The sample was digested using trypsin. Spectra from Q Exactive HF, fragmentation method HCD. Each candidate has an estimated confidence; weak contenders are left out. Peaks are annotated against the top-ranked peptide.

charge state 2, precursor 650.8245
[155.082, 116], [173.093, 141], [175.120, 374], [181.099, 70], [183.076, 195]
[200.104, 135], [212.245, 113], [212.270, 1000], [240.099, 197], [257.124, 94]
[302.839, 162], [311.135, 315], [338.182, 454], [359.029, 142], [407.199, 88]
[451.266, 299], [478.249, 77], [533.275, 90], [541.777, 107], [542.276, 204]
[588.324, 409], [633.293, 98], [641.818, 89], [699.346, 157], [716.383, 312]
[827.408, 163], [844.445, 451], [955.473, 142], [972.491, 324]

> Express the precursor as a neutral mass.
Mass (neutral) 1299.634 Da, computed as (m/z − 1.00728) × 2.

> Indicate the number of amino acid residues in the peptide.
10 residues long.

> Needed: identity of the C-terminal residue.
R (arginine).

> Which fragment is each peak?
y1 at 175.120, y2 at 338.182, y3 at 451.266, y4 at 588.324, y5 at 716.383, y6 at 844.445, y7 at 972.491, y6-NH3 at 827.408, y7-NH3 at 955.473, b2-H2O at 183.076, b3-H2O at 311.135, a2 at 173.093, p-H2O++ at 641.818, internal-AQ at 200.104, internal-QQ at 257.124, internal-QHLY at 542.276

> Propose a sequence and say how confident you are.
EAQQQQHLYR (0.99)

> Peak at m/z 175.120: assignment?
That's y1 at m/z 175.120, in other words the last residue (R), charge 1+.

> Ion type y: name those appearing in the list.
y1, y2, y3, y4, y5, y6 and y7.

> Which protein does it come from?
CREB-binding protein (CREBBP, Q92793), residues 1965 to 1974.

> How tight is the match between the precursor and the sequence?
We calculate m/z 650.8233, so the error is +1.9 ppm.